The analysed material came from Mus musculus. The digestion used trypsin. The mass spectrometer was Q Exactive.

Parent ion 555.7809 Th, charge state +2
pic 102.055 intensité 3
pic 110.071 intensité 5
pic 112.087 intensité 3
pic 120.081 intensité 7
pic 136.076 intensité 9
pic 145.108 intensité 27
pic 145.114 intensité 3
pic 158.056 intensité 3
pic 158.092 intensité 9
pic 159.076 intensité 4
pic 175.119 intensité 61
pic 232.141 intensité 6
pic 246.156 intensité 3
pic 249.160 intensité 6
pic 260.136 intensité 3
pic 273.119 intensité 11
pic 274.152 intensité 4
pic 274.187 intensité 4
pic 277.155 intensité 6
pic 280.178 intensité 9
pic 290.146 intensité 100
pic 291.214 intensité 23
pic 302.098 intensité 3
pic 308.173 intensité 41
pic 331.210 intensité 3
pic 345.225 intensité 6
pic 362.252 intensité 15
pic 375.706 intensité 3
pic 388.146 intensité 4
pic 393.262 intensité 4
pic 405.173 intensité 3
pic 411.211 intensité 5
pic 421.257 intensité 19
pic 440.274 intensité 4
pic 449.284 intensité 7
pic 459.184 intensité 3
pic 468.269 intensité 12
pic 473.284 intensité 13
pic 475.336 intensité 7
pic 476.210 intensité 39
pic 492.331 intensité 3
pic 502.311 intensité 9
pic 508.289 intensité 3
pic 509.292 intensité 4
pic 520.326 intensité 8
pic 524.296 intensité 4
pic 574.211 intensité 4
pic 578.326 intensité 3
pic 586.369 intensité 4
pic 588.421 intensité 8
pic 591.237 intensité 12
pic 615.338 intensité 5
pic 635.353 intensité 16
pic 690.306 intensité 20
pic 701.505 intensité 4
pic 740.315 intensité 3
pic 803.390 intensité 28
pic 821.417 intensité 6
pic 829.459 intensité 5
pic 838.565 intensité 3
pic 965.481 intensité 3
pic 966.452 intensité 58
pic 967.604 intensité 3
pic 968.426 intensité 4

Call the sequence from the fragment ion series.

The precursor ion at m/z 555.7809 carries charge 2+, so its neutral mass is 1109.547 Da.

For the y series, read from the C-terminus and start from water plus a proton (19.018):
y1 175.119: +156.101 = R
y2 290.146: +115.027 = D
y3 405.173: +115.027 = D
y4 476.210: +71.037 = A
y5 591.237: +115.027 = D
y6 690.306: +99.069 = V
y7 803.390: +113.084 = L/I
MH+ - last y ion: 307.16 = Y with the terminal +144.10

The b ladder begins at 1.007 (a proton) and is read from the N-terminus:
b1 308.173: +307.166 = Y with the terminal +144.10
b2 421.257: +113.084 = L/I
b3 520.326: +99.069 = V
b4 635.353: +115.027 = D
b? 821.417: +186.064 = possibly W, or A + D, or E + G (order not shown)
From: last b ion; to: whole peptide (MH+ - H2O); difference: 271.13 = possibly D + R (order not shown)

(itraq4)-YIVDADDR matches; calculated mass 1109.547 Da. The masses do not tell L from I, so that choice is not read from the ladders.

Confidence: 99%
Ion assignments:
  112.087 R-NH3 immonium
  136.076 Y immonium
  145.108 intact tag
  158.092 y1-NH3
  175.119 y1
  273.119 y2-NH3
  280.178 a1
  290.146 y2
  302.098 DAD internal
  308.173 b1
  388.146 y3-NH3
  393.262 a2
  405.173 y3
  421.257 b2
  459.184 y4-NH3
  476.210 y4
  492.331 a3
  502.311 b3-H2O
  520.326 b3
  574.211 y5-NH3
  591.237 y5
  635.353 b4
  690.306 y6
  803.390 y7
  821.417 b6